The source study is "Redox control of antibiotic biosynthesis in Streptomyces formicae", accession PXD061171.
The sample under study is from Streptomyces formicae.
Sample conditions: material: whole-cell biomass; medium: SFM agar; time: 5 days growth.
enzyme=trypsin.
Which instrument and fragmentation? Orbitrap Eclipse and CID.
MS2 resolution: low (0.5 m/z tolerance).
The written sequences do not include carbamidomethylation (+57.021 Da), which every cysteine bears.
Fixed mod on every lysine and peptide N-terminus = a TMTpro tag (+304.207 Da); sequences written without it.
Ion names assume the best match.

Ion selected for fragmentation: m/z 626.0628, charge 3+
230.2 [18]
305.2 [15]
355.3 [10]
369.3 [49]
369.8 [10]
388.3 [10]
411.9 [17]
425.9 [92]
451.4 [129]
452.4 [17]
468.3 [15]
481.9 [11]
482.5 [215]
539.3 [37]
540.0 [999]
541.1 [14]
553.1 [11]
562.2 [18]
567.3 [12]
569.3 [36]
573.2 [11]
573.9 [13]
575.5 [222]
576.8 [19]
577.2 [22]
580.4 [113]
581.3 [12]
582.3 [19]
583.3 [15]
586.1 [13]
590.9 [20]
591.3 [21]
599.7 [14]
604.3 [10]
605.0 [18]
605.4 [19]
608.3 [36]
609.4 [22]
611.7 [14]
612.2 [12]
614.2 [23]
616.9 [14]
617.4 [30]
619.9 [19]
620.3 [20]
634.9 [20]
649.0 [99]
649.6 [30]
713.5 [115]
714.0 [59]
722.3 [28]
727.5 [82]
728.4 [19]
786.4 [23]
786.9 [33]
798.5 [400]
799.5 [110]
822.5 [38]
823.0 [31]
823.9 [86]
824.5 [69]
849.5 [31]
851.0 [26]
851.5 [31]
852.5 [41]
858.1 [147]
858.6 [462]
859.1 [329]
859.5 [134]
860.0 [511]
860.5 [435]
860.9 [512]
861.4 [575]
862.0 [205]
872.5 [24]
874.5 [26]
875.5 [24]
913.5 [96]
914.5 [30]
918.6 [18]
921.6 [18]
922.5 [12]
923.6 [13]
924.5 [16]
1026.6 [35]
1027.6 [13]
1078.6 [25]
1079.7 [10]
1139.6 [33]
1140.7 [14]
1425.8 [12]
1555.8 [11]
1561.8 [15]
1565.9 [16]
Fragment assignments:
y1	451.4
y2	580.4
y3	727.5
y4	798.5
y5	913.5
y6	1026.6
y7	1139.6
b1++	369.3
b2++	425.9
b3++	482.5
b4	1078.6
b4++	540.0
b5++	575.5
b6++	649.0
b7++	713.5
precursor-H2O+++	620.3
y1 isotope	452.4
y2 isotope	581.3
y3 isotope	728.4
y4 isotope	799.5
y5 isotope	914.5
y6 isotope	1027.6
b4 isotope	1079.7
y7 isotope	1140.7
Candidates, best first:
#1 KLLDAFEK - confident, 99%
Mods: only the fixed ones
Elemental formula: C69[13C]21H149N13[15N]6O22
Calculated mass: 1875.1651 Da
Intensity explained: 39%
Organism: Streptomyces formicae
Precursor neutral mass: 1875.167 Da